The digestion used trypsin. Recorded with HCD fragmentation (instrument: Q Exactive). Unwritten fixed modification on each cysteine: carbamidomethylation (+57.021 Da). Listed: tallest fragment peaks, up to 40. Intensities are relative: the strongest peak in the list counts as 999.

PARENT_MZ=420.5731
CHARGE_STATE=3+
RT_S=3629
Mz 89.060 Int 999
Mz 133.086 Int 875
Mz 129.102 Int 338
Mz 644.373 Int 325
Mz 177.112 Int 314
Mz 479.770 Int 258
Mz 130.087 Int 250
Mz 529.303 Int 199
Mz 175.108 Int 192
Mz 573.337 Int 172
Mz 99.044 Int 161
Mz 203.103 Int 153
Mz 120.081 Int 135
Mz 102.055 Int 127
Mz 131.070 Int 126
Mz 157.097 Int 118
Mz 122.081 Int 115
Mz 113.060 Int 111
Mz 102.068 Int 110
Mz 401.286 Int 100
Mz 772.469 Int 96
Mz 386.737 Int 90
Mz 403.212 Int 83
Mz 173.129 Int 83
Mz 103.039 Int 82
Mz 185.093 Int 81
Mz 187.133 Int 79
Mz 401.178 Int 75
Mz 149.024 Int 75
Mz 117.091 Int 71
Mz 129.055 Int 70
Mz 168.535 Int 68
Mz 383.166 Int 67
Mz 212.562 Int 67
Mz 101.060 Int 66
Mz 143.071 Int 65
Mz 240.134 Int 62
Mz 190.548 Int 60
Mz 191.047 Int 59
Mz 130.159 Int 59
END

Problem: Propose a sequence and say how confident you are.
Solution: TTVGEKAGDIIR, 0.99

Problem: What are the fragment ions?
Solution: 102.055 [E immonium], 175.108 [a2], 185.093 [b2-H2O], 203.103 [b2], 386.737 [y7^2], 401.286 [y3], 479.770 [y9^2], 529.303 [y10^2], 573.337 [y5], 644.373 [y6], 772.469 [y7]

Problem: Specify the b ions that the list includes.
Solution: b2.

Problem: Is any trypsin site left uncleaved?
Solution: Yes, 1: after K6.